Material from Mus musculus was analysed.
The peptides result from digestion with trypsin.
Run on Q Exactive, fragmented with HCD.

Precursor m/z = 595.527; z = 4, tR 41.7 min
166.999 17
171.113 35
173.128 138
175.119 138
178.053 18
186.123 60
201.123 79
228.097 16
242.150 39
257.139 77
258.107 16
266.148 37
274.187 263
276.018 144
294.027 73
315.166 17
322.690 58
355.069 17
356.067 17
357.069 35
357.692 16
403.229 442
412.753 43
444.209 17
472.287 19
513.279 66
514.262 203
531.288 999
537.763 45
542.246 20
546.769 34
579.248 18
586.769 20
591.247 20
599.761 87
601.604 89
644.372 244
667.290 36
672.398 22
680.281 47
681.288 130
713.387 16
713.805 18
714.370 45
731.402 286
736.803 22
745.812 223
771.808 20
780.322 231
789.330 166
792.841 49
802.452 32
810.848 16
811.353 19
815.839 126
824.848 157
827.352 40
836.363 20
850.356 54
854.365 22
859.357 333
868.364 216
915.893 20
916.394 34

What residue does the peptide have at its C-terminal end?
Arginine, written R.

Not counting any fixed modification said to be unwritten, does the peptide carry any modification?
Yes, this peptide has oxidation on M5.

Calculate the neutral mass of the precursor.
2378.079 Da = 4 × (m/z − 1.00728).

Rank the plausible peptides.
GKEEM[+15.9949]LNQHDYESASLQEVR
Assignment confidence: high
Close rivals: none found

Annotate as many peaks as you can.
y_1+ at 175.119; y_2+ at 274.187; y_3+ at 403.229; y_4+ at 531.288; y_4++ at 266.148; y_5+ at 644.372; y_5++ at 322.690; y_6+ at 731.402; b_2+ at 186.123; b_3+ at 315.166; b_4+ at 444.209; b_5+ at 591.247; b_9++ at 542.246; b_10++ at 599.761; b_11++ at 681.288; b_12++ at 745.812; b_13++ at 789.330; b_14++ at 824.848; b_15++ at 868.364; b_15+++ at 579.248; y_4-H2O+ at 513.279; y_4-NH3+ at 514.262; y_4-H2O++ at 257.139; y_6-H2O+ at 713.387; y_6-NH3+ at 714.370; y_6-NH3++ at 357.692; b_12-H2O++ at 736.803; b_13-H2O++ at 780.322; b_14-H2O++ at 815.839; b_15-H2O++ at 859.357; b_16-H2O++ at 915.893; b_16-NH3++ at 916.394; int. SL-CO at 173.128; int. SL at 201.123; int. LQ at 242.150; int. QE at 258.107

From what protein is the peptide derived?
Alpha-actinin-3 (Actn3, O88990), residues 425 to 444.

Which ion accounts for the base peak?
That's y_4+ at m/z 531.288, in other words the last 4 residues (QEVR), charge 1+.

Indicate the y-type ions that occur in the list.
y1, y2, y3, y4, y5 and y6.

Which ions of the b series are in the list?
b2, b3, b4, b5, b9, b10, b11, b12, b13, b14 and b15.